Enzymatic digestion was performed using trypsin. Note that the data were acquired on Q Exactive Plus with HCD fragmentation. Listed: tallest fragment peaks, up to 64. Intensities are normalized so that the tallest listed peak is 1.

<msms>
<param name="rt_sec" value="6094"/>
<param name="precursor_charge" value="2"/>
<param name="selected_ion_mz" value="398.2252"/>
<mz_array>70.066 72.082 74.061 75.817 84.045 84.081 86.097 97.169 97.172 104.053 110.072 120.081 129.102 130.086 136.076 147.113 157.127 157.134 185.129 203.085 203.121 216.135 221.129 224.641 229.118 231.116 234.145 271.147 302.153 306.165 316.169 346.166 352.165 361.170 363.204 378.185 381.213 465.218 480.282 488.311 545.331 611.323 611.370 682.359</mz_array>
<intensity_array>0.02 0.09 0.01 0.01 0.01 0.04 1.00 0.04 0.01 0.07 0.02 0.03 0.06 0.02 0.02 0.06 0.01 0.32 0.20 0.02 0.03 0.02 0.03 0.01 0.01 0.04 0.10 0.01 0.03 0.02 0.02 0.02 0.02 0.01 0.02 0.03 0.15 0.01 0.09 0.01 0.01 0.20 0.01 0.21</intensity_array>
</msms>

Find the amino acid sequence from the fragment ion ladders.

For the precursor at m/z 398.2252 in charge state 2+, the neutral mass is 794.436 Da.

Series: y; read from: C-terminus; start: water plus a proton (19.018):
y1 147.113: +128.095 = K
y2 234.145: +87.032 = S
y3 381.213: +147.068 = F
y4 480.282: +99.069 = V
y5 611.323: +131.041 = M
y6 682.359: +71.036 = A
Spacing between the final y ion and MH+: 113.08 = L/I

b fragments, read from the N-terminus, starting with one proton (1.007):
b2 185.129: +184.122 = a gap, perhaps A + L/I
b3 316.169: +131.040 = M

Matched to LAMVFSK, 794.436 Da calc. These steps cannot tell L from I.

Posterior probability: 99%
Assigned peaks: y1 (147.113), y2 (234.145), y3 (381.213), y4 (480.282), y5 (611.323), y5(2+) (306.165), y6 (682.359), b2 (185.129), b3 (316.169), y1-18 (129.102), y1-17 (130.086), y2-18 (216.135), y3-18 (363.204), a2 (157.134), internal AM (203.085), internal MV-28 (203.121), internal MV (231.116), internal AMV (302.153), internal MVF (378.185), internal MVFS (465.218), imm V (72.082), imm K-17 (84.081), imm L/I (86.097), imm M (104.053), imm F (120.081)